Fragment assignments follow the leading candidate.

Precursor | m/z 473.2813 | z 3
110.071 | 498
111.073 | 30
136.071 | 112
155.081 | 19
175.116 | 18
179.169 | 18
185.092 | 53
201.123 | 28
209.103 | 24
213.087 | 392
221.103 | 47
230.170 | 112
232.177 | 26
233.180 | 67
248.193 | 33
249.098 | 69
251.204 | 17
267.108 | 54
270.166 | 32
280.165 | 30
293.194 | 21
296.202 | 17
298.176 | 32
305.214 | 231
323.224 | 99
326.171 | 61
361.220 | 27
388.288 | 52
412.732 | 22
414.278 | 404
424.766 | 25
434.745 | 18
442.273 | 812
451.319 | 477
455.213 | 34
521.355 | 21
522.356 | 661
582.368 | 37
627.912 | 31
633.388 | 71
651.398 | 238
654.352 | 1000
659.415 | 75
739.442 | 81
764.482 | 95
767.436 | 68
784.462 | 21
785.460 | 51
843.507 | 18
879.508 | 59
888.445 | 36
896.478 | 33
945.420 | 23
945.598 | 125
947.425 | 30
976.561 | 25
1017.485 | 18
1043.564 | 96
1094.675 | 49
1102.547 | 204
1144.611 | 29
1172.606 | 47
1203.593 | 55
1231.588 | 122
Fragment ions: 451.32 = y1 +K(tmtpro); 522.36 = y2 +A; 651.40 = y3 +E; 764.48 = y4 +I; 879.51 = y5 +D; 976.56 = y6 +P; 442.27 = b1 +(tmtpro)-H; 270.17 = b2 2+ +P; 654.35 = b3 +D; 767.44 = b4 +I; 896.48 = b5 +E; 633.39 = y3-H2O; 414.28 = a1; 739.44 = a4; 185.09 = int. PD-CO; 213.09 = int. PD; 326.17 = int. PDI; 455.21 = int. PDIE; 110.07 = immonium H; 305.21 = intact tag; 111.07 = immonium H isotope
Assignment: (tmtpro)-HPDIEAK(tmtpro) (confident)
Mods: a TMTpro tag on the N-terminus and a TMTpro tag on K7
Elemental formula: C51[13C]14H106N12[15N]4O18
Calculated monoisotopic mass: 1416.8222 Da
Matched intensity: 72%
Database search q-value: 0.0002
Protein: Cytochrome P450 2A5 (Cyp2a5, P20852)
Position in protein: 320-326
Observed mass: 1416.822 Da

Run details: The sample originates from Mus musculus. Digestion was done with trypsin. What were the spectra measured on? Orbitrap Fusion Lumos.